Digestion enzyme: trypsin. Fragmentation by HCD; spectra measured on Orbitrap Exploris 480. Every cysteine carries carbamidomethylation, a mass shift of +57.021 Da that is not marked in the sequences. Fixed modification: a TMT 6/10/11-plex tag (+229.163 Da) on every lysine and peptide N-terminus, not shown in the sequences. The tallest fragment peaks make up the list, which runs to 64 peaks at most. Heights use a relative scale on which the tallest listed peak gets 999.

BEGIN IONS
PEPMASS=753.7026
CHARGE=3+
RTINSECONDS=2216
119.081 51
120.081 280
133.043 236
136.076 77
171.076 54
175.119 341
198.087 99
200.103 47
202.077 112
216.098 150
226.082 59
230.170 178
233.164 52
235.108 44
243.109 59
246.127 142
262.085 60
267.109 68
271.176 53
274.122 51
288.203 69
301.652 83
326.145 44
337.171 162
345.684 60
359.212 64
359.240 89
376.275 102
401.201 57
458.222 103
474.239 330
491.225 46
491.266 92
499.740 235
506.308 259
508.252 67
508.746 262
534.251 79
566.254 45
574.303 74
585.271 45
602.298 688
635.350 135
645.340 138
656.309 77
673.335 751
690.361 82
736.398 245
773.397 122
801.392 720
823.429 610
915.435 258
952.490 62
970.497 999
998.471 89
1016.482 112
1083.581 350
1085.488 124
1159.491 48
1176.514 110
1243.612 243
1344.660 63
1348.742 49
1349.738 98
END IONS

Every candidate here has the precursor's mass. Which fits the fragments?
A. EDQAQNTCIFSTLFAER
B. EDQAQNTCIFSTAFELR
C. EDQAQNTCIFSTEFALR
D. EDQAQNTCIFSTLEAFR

EDQAQNTCIFSTEFALR, option C. How many b and y ions match? 16 for A, 17 for B, 19 for C and 16 for D.

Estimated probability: 99%
Peak labels: F immonium at 120.08 | C(cam) immonium at 133.04 | y1 at 175.12 | internal NT-H2O at 198.09 | internal QA at 200.10 | internal NT at 216.10 | whole tag at 230.17 | internal FS at 235.11 | internal QN at 243.11 | internal CI-CO at 246.13 | internal TC at 262.09 | y2-NH3 at 271.18 | internal CI at 274.12 | y2 at 288.20 | b1 at 359.21 | y3 at 359.24 | b2 at 474.24 | y4 at 506.31 | a3 at 574.30 | b3-NH3 at 585.27 | b3 at 602.30 | y5 at 635.35 | a4 at 645.34 | b4-NH3 at 656.31 | b4 at 673.34 | y6 at 736.40 | a5 at 773.40 | b5 at 801.39 | y7 at 823.43 | b6 at 915.44 | y8-H2O at 952.49 | y8 at 970.50 | b7-H2O at 998.47 | b7 at 1016.48 | y9 at 1083.58 | b8-NH3 at 1159.49 | b8 at 1176.51 | y10 at 1243.61 | y11 at 1344.66